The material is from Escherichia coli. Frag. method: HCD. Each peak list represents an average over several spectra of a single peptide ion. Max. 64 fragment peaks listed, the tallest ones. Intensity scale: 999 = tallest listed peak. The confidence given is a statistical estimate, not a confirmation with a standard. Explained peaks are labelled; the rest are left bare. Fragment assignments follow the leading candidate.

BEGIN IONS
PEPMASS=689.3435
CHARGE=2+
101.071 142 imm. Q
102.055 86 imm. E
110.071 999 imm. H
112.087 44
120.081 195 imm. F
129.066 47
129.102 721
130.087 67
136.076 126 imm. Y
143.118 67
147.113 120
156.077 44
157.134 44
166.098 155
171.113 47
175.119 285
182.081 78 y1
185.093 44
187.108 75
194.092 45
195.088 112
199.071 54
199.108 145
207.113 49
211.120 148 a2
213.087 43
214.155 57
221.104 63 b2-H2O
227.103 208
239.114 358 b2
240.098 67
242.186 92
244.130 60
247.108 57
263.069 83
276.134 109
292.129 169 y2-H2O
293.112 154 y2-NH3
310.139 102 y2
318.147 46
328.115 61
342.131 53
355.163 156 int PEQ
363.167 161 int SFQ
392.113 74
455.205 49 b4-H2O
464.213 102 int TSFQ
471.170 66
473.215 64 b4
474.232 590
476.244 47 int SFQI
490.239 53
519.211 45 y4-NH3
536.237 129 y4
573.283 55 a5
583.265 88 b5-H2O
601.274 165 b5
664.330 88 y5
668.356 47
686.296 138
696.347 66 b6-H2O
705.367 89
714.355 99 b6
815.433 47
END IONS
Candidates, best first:
1) HTSFQIKPEQY [0.99]
Modifications: none
Calculated mass: 1376.6725 Da
Intensity explained: 48%
Source protein: Flavohemoprotein (hmp, P24232)
Position in protein: 85-95